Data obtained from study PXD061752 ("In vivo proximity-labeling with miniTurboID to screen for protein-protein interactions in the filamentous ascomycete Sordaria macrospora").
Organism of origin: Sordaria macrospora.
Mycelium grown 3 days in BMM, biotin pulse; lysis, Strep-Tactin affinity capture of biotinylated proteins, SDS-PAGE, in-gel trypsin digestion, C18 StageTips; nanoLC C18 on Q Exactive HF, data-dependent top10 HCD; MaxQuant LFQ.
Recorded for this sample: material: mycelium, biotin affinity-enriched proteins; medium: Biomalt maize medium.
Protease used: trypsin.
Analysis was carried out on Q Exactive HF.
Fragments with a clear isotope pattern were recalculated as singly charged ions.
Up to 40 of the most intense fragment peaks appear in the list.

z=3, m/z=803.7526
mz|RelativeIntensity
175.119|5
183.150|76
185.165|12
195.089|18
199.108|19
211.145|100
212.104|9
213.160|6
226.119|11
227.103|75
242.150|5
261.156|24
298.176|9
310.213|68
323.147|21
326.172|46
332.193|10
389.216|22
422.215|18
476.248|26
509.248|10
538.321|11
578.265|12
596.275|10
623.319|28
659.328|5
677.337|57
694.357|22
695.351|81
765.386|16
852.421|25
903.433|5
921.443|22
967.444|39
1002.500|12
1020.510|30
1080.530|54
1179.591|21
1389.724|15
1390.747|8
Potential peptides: {"GHQVSSVPEVPLVIDSAAFSGANK": "high, 99%"}
Mods: none
Theoretical neutral mass: 2408.2336 Da
Precursor mass error: +1.0 ppm
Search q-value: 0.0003
Precursor neutral mass: 2408.236 Da
Residues the ladder does not order: G1-H2, P8-E9, P11-L12, N23-K24
Identified fragments: 261.16 [y_2] | 332.19 [y_3] | 389.22 [y_4] | 476.25 [y_5] | 623.32 [y_6] | 694.36 [y_7] | 765.39 [y_8] | 852.42 [y_9] | 967.44 [y_10] | 1080.53 [y_11] | 1179.59 [y_12] | 1389.72 [y_14] | 195.09 [b_2] | 323.15 [b_3] | 422.22 [b_4] | 509.25 [b_5] | 596.28 [b_6] | 695.35 [b_7] | 921.44 [b_9] | 1020.51 [b_10] | 578.27 [b_6-H2O] | 677.34 [b_7-H2O] | 903.43 [b_9-H2O] | 1002.50 [b_10-H2O] | 183.15 [PL-CO internal] | 185.17 [LV-CO internal] | 199.11 [PE-CO internal] | 211.15 [PL internal] | 213.16 [LV internal] | 227.10 [PE internal] | 310.21 [VPL internal] | 326.17 [VPE internal] | 538.32 [PLVID internal]